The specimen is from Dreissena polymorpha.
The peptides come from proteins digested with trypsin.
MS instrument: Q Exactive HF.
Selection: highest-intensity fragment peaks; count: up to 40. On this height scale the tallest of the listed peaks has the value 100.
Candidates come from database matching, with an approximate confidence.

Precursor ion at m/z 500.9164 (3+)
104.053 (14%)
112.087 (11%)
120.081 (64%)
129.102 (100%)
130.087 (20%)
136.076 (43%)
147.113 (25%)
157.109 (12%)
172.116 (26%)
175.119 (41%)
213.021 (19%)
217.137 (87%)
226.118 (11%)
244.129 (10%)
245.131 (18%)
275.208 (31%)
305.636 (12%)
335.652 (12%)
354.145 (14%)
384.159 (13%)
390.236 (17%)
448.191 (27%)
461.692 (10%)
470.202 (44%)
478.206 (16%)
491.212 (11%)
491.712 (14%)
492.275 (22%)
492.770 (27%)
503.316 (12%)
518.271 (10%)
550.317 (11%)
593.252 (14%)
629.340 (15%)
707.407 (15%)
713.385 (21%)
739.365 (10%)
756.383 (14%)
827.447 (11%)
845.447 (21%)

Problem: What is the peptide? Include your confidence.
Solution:
1. KYDADNSGFLDKK [98%]

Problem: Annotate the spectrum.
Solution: 129.102 [y1-H2O], 120.081 [Imm-F], 136.076 [Imm-Y], 275.208 [y2], 147.113 [y1], 130.087 [y1-NH3], 390.236 [y3], 707.407 [y6], 593.252 [b5], 503.316 [y4]